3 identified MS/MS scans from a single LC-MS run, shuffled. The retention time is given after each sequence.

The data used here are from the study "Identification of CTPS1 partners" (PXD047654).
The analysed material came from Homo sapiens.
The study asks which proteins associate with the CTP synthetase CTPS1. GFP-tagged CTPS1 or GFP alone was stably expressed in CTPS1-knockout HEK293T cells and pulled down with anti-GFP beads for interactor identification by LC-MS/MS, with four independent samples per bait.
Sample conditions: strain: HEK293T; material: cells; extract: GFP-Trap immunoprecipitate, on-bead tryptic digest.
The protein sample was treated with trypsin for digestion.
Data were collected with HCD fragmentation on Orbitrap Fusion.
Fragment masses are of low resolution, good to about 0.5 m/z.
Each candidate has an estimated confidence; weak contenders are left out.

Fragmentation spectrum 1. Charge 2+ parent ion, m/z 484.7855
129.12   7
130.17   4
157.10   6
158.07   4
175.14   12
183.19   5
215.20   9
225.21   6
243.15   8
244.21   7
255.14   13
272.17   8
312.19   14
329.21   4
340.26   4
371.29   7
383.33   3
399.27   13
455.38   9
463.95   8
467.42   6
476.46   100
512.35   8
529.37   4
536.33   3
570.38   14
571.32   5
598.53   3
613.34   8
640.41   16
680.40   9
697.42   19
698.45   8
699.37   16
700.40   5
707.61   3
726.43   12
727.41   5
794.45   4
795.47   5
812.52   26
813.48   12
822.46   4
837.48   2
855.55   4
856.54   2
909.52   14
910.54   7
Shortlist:
1. ILERQGPR (98%)
Peak labels: 175.14 y1 | 272.17 y2 | 329.21 y3 | 613.34 y5 | 855.55 y7 | 512.35 b4 | 640.41 b5 | 697.42 b6 | 794.45 b7 | 157.10 y1-H2O | 255.14 y2-NH3 | 312.19 y3-NH3 | 837.48 y7-H2O | 680.40 b6-NH3 | 698.45 b6 isotope | 856.54 y7 isotope
Elution time: 31.8 minutes

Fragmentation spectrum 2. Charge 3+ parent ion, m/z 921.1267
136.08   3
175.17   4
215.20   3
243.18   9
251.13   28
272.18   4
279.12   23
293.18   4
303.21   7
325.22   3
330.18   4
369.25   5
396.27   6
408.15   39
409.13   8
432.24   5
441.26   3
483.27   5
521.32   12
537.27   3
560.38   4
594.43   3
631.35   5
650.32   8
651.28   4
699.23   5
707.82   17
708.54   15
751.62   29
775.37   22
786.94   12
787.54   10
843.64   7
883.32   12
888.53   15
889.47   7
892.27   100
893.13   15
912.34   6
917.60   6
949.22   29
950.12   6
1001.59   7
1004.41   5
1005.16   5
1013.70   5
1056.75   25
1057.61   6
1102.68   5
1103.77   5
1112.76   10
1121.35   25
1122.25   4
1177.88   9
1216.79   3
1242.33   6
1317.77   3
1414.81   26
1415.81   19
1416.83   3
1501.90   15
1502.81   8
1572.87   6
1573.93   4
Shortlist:
1. DYEIESQNPLASPTNTLLGSAKEQR (99%)
Peak labels: 175.17 y1 | 303.21 y2 | 432.24 y3 | 560.38 y4 | 631.35 y5 | 775.37 y7 | 888.53 y8 | 1001.59 y9 | 1102.68 y10 | 1216.79 y11 | 1317.77 y12 | 1414.81 y13 | 707.82 y13++ | 1501.90 y14 | 751.62 y14++ | 1572.87 y15 | 786.94 y15++ | 843.64 y16++ | 892.27 y17++ | 949.22 y18++ | 1056.75 y20++ | 1121.35 y21++ | 1177.88 y22++ | 1242.33 y23++ | 279.12 b2 | 408.15 b3 | 521.32 b4 | 650.32 b5 | 251.13 a2 | 136.08 imm(Y) | 409.13 b3 isotope | 651.28 b5 isotope | 889.47 y8 isotope | 1415.81 y13 isotope | 1502.81 y14 isotope | 1573.93 y15 isotope
Elution time: 72.6 minutes

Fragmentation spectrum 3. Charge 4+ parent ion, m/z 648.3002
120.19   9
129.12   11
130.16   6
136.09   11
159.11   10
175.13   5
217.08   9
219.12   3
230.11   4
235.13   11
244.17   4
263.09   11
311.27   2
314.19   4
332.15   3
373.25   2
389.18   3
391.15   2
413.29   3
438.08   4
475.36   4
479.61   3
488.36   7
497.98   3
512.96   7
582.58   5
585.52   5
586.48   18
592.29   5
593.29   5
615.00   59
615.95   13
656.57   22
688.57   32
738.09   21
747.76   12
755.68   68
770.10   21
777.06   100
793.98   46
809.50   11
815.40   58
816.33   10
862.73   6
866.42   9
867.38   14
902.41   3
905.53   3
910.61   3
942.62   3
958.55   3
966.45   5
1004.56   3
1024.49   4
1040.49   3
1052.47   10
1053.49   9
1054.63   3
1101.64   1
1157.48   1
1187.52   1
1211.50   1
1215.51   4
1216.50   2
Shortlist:
1. FDSSDRSAWYM(ox)GPVSRQEAQTR (99%)
Peak labels: 175.13 y1 | 475.36 y4 | 488.36 y8++ | 615.00 y11++ | 688.57 y12++ | 770.10 y13++ | 747.76 y19+++ | 777.06 y20+++ | 815.40 y21+++ | 263.09 b2 | 866.42 b8 | 1052.47 b9 | 1215.51 b10 | 958.55 y8-NH3 | 332.15 b3-H2O | 235.13 a2 | 1024.49 a9 | 586.48 y10++ or y5-H2O | 120.19 imm(F) | 136.09 imm(Y) | 159.11 imm(W) | 1216.50 b10 isotope
Elution time: 32.9 minutes